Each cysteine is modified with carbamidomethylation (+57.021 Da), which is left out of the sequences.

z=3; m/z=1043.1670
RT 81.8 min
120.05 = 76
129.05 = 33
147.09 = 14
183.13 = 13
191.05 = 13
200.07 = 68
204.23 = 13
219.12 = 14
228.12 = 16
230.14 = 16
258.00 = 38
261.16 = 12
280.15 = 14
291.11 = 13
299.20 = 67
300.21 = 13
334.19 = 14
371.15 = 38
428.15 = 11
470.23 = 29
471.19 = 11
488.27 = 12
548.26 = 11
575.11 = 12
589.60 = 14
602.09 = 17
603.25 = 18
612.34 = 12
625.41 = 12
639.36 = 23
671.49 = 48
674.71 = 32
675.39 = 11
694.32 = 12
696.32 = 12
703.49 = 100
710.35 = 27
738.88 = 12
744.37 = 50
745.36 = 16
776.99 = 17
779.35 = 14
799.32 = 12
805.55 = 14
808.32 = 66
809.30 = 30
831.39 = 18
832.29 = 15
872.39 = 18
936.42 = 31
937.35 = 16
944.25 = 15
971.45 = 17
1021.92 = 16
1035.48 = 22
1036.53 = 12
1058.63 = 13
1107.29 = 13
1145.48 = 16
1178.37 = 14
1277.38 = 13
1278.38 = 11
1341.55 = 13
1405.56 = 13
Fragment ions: 147.09: y1 +K; 204.23: y2 +G; 291.11: y3 +S; 612.34: y6 +M[+15.9949]SS; 808.32: y8 +PV; 936.42: y9 +K; 1035.48: y10 +V; 1405.56: y13 +PCI; 703.49: y13²⁺; 776.99: y14²⁺ +F; 805.55: y15²⁺ +G; 219.12: b2 +FA; 334.19: b3 +D; 1107.29: b10; 1178.37: b11 +A; 589.60: b11²⁺; 1277.38: b12 +V; 639.36: b12²⁺; 710.35: b14²⁺ +AA; 129.05: y1-H2O; 603.25: b6-H2O; 779.35: b16-H2O²⁺; 191.05: a2; 674.71: b13²⁺ or y20³⁺; 120.05: immonium F; 809.30: y8 isotope; 937.35: y9 isotope; 1036.53: y10 isotope; 1278.38: b12 isotope
Peptide matches:
- FADSEASFHDAVAAVGFPCIVKPVM[+15.9949]SSSGK [confident]
Formula: C138H211N35O44S2
Theoretical neutral mass: 3126.4791 Da
Precursor error: +0.0 ppm
Share of listed intensity explained: 49%
Neutral mass: 3126.479 Da

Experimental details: Source species: Salmonella phage SPN3US. Experimental condition: material: cells; medium: M9CA medium with glucose. The peptides come from proteins digested with trypsin. Acquired on Orbitrap Fusion Lumos. Expect fragment mass errors of up to 0.5 m/z.